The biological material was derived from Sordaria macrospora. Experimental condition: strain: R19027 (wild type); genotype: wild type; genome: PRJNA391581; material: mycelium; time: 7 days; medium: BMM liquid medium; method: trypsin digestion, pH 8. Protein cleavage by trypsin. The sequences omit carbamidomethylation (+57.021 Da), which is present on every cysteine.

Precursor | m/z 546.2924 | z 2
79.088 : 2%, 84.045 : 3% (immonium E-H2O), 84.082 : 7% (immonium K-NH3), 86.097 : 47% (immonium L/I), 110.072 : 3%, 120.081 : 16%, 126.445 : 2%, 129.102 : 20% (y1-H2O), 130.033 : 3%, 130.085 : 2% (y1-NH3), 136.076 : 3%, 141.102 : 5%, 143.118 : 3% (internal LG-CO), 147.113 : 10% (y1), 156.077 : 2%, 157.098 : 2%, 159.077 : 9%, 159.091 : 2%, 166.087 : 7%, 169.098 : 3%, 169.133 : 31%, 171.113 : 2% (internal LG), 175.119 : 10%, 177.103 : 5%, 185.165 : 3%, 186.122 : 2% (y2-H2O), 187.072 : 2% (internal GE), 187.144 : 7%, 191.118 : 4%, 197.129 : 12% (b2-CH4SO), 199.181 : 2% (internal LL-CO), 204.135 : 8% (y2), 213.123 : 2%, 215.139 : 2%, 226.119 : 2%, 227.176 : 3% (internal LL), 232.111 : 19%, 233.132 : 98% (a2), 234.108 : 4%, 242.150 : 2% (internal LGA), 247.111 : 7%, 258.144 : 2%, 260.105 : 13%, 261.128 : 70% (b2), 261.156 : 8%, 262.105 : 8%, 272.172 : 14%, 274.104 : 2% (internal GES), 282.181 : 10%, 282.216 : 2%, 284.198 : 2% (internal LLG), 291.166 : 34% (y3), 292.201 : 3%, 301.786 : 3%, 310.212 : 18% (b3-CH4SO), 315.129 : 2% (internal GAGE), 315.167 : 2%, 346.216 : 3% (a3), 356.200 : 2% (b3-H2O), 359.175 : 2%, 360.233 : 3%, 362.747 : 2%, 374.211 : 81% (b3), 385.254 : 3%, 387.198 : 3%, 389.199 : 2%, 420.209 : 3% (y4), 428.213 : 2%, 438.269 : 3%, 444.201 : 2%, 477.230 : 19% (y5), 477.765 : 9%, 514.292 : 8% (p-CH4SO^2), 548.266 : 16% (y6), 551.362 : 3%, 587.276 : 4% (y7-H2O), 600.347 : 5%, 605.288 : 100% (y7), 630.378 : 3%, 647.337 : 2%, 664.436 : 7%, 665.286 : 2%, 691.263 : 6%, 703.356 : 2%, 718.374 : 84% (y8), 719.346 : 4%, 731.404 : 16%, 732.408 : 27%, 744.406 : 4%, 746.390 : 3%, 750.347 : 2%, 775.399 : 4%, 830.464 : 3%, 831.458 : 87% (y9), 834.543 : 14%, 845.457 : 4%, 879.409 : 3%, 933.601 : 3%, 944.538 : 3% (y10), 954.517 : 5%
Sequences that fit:
- M[Oxidation]LLLGAGESGK [very strong]
Calculated mass: 1090.5692 Da
Error: +0.9 ppm
Share of listed intensity explained: 67%
Cleavages seen: 10 of 10
Precursor neutral mass: 1090.570 Da
Order not shown by the fragments: none
Probably mixed in: SAVGIIIYKK (2+), giving b2 159.077, b3 258.144, b4 315.167, y3 438.269, y5 664.436, y7 834.543